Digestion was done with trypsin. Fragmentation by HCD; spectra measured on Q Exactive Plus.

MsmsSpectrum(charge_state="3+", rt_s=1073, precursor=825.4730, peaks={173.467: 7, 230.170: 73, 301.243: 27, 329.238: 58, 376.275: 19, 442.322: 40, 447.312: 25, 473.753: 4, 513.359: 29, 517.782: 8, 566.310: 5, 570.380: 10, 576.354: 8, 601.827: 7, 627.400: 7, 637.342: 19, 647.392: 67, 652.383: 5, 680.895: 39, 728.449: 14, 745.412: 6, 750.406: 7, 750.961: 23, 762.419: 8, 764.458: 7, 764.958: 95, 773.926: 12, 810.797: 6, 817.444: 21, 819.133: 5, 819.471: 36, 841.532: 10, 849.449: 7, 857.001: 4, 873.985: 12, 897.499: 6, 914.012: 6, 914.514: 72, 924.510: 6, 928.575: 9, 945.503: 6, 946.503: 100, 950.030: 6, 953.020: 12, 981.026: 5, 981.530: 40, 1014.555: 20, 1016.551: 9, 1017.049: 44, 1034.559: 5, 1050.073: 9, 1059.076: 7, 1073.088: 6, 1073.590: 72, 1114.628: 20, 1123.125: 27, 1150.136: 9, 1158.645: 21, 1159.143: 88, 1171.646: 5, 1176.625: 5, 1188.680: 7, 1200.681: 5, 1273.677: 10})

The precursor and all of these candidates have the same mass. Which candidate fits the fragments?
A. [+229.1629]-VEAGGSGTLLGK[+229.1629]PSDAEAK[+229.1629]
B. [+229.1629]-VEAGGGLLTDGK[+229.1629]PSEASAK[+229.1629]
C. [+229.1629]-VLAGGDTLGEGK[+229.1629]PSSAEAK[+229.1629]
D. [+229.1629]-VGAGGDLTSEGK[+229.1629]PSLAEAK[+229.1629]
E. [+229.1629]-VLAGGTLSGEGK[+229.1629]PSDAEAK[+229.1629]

E
Tally of matched b and y ions: 20 for A, 6 for B, 18 for C, 10 for D and 34 for E.

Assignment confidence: 99%
Peak labels: 230.170 intact tag, 301.243 a1, 329.238 b1, 376.275 y1, 442.322 b2, 447.312 y2, 473.753 y7++, 513.359 b3, 570.380 b4, 576.354 y3, 627.400 b5, 647.392 y4, 652.383 y8++, 680.895 y9++, 728.449 b6, 745.412 y10++, 762.419 y5, 764.958 b12++, 773.926 y11++, 817.444 y12++, 819.471 p-H2O+++, 841.532 b7, 849.449 y6, 857.001 b14++, 873.985 y13++, 914.514 b15++, 924.510 y14++, 946.503 y7, 950.030 b16++, 953.020 y15++, 981.530 y16++, 1014.555 b17++, 1017.049 y17++, 1050.073 b18++, 1073.590 y18++, 1114.628 b10, 1171.646 b11